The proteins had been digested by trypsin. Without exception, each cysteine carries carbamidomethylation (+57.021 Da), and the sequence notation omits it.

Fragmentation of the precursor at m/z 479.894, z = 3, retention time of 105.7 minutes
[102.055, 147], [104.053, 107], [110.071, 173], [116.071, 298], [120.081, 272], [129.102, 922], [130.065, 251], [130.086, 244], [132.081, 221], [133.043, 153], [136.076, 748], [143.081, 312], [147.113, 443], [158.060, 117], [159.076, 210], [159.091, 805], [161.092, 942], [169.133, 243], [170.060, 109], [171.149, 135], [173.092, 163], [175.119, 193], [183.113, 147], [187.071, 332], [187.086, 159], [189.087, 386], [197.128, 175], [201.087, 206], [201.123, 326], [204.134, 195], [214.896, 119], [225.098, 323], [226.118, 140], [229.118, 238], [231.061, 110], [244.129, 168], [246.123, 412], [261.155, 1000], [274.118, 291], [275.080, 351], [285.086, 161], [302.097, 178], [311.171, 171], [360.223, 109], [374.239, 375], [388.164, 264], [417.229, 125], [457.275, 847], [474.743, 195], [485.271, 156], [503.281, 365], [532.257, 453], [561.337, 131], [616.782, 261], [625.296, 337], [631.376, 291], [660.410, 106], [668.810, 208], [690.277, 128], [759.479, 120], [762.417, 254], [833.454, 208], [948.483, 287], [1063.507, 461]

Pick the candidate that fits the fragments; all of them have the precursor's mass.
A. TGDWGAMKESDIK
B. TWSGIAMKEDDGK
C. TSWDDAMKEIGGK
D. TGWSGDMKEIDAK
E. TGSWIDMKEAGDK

C

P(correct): 99%
Peak annotations:
147.113	y1
204.134	y2
261.155	y3
374.239	y4
503.281	y5
631.376	y6
762.417	y7
833.454	y8
417.229	y8 2+
948.483	y9
474.743	y9 2+
1063.507	y10
532.257	y10 2+
625.296	y11 2+
668.810	y12 2+
189.087	b2
129.102	y1-H2O
130.086	y1-NH3
244.129	y3-NH3
485.271	y5-H2O
616.782	y11-NH3 2+
161.092	a2
159.076	int(DA-CO)
187.071	int(DA)
231.061	int(DD)
246.123	int(SW-CO)
274.118	int(SW)
302.097	int(DDA)
102.055	Imm-E
104.053	Imm-M
159.091	Imm-W